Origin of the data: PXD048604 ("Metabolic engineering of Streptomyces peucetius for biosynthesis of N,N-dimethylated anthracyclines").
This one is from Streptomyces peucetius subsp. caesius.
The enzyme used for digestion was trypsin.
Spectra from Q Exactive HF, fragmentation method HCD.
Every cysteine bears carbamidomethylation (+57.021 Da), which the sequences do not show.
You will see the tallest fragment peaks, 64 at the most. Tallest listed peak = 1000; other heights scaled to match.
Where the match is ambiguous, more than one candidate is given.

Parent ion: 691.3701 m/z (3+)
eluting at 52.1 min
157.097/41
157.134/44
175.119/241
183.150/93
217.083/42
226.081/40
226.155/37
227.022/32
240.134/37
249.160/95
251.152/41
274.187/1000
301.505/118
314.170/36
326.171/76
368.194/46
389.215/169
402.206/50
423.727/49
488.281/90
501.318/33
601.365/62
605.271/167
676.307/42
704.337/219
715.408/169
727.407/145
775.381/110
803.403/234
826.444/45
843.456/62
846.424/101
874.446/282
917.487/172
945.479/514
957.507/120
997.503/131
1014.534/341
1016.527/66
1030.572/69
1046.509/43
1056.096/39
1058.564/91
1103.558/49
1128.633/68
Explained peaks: [(175.119, "y1 +R"), (274.187, "y2 +V"), (389.215, "y3 +D"), (488.281, "y4 +V"), (601.365, "y5 +L"), (715.408, "y6 +N"), (957.507, "y8 +NQ"), (1014.534, "y9 +G"), (605.271, "b5"), (704.337, "b6 +V"), (803.403, "b7 +V"), (402.206, "b7^2"), (874.446, "b8 +A"), (945.479, "b9 +A"), (1058.564, "b10 +I"), (826.444, "y7-NH3"), (997.503, "y9-NH3"), (917.487, "a9"), (1030.572, "a10"), (314.170, "int. DVV")]
Matches:
- AFRDDVVAAIGNQNLVDVR 0.99
Modifications: none | Theoretical neutral mass: 2071.0811 Da | Intensity explained: 73% | Cleavages seen: 13 of 18 | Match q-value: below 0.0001 | Observed mass: 2071.088 Da | Residues whose order the peaks leave open: A1-D5, N12-Q13